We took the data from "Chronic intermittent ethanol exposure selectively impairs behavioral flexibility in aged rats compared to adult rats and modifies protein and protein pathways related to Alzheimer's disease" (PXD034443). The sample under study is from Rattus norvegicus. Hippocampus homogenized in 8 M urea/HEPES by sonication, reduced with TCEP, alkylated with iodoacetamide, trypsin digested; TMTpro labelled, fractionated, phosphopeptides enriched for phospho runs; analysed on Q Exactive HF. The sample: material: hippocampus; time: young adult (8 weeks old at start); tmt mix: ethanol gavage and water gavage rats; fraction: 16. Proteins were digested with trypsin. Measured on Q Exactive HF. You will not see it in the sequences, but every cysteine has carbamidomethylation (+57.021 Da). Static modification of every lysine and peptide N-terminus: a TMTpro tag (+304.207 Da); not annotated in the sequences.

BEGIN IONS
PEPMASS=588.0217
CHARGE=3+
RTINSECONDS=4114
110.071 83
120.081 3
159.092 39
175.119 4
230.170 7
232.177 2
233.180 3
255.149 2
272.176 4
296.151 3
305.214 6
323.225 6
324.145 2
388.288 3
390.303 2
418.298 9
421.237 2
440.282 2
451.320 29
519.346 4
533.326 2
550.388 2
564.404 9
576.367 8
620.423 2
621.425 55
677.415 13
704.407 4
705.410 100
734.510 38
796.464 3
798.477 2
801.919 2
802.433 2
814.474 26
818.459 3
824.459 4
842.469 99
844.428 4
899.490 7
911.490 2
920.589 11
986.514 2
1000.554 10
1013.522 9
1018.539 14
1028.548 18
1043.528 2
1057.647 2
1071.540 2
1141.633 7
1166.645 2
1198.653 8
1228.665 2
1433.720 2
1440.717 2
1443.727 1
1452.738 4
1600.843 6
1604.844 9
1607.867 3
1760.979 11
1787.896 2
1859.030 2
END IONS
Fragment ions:
110.071  imm. H
159.092  imm. W
296.151  internal HW-CO
305.214  cleaved tag
324.145  internal HW
390.303  a1
418.298  b1
451.320  y1
519.346  b2
564.404  y2
576.367  b3
621.425  y3
677.415  a4
705.410  b4
734.510  y4
814.474  a5
824.459  b5-H2O
842.469  b5
920.589  y5
1000.554  a6
1028.548  b6
1057.647  y6
1141.633  b7
1198.653  b8
Suggested sequence: LTGEHWLGLK
ID confidence: 99%
Modifications: only the fixed ones | Cleavages seen: 9 of 9 | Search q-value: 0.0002 | Protein match: Fibrinogen C domain containing 1 (Fibcd1, D4ADA1) | Protein positions: 307-316 | Stretches of unproven order: none